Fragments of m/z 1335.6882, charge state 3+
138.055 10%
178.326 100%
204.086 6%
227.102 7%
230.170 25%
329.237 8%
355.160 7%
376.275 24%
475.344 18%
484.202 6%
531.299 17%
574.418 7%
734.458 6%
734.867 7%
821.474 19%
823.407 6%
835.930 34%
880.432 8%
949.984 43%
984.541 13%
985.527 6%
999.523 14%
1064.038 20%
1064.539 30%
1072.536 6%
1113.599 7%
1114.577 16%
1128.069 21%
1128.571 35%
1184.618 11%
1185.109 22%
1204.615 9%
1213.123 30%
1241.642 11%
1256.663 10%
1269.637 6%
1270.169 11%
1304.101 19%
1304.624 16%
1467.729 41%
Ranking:
1) (+229.16)-VSDYEMK(+229.16)LMDLDVEQLGIPEQEYSC(+57.02)VVK(+229.16) (confident)
Modifications: a TMT 6/10/11-plex tag on the N-terminus, a TMT 6/10/11-plex tag on K7, carbamidomethylation on C25 and a TMT 6/10/11-plex tag on K28; Calculated mass: 4004.0441 Da; Explained intensity: 68%; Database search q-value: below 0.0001; Organism: Homo sapiens; Neutral mass: 4004.043 Da
Assignments: b12^2 (949.984); y10 (1467.729); b15^2 iso1 (1128.571); b10^2 (835.930); b14^2 iso1 (1064.539); b17^2 (1213.123); cleaved tag (230.170); y1 (376.275); b16^2 iso1 (1185.109); b15^2 (1128.069); b14^2 (1064.038); y5 (821.474); y2 (475.344); b3 (531.299); b13^2 (999.523); y6 (984.541); b16^2 (1184.618); y8 (1241.642); b17-NH3^2 (1204.615); b1 (329.237); y3 (574.418); int(PE) (227.102); int(PEQ) (355.160); y7 (1113.599); b5 (823.407); int(PEQE) (484.202)

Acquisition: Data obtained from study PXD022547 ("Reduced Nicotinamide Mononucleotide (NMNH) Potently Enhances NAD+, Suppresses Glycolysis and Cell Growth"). Material from Homo sapiens was analysed. Experimental condition: material: cultured cells. The peptides come from proteins digested with trypsin. The spectra come from Orbitrap Fusion Lumos, and fragmentation was by HCD.